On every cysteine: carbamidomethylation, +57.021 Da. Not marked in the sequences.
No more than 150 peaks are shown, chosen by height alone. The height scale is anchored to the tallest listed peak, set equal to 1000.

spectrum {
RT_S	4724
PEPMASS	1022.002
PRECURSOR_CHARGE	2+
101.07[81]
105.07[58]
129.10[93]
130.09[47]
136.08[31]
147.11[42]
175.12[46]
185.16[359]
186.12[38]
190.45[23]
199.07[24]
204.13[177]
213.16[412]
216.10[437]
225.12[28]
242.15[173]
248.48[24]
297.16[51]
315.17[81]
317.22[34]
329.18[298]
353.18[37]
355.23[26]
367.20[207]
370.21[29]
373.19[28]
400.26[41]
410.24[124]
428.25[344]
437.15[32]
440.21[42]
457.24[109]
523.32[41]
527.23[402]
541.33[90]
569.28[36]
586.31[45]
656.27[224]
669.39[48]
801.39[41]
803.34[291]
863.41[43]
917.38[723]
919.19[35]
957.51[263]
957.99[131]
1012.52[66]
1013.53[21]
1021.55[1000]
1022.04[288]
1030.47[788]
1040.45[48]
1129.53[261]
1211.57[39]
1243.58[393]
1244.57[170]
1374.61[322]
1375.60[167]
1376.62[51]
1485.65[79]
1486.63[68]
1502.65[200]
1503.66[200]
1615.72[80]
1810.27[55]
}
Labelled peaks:
- 147.11: y1
- 204.13: y2
- 367.20: y3
- 527.23: y4
- 656.27: y5
- 803.34: y6
- 917.38: y7
- 1030.47: y8
- 1129.53: y9
- 1243.58: y10
- 1374.61: y11
- 1502.65: y12
- 213.16: b2
- 428.25: b4
- 541.33: b5
- 669.39: b6
- 129.10: y1-H2O
- 130.09: y1-NH3
- 186.12: y2-H2O
- 1485.65: y12-NH3
- 863.41: y14-H2O^2
- 410.24: b4-H2O
- 523.32: b5-H2O
- 185.16: a2
- 400.26: a4
- 216.10: int(SQ)
- 242.15: int(QL)
- 297.16: int(VSQ-H2O)
- 315.17: int(VSQ)
- 329.18: int(SQL)
- 370.21: int(QLQ)
- 437.15: int(FEC)
- 457.24: int(SQLQ)
- 101.07: Q immonium
- 136.08: Y immonium
- 1375.60: y11 isotope
- 1503.66: y12 isotope
Sequence: IVSQLQMNVINFECYGK - confident, 99%
Modified residues: only the fixed ones; Molecular formula: C90H143N23O27S2; Monoisotopic mass: 2041.9965 Da; Bond coverage: 14 of 16; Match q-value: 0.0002; Measured neutral mass: 2041.989 Da; Order not shown by the fragments: I1-V2, S3-Q4

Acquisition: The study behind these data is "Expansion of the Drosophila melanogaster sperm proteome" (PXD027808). Sample species: Drosophila melanogaster. Experimental condition: strain: w1118; material: sperm from seminal vesicles; time: 7 days old; medium: cornmeal medium. Digestion of the proteins employed trypsin. MS/MS acquired on Q Exactive.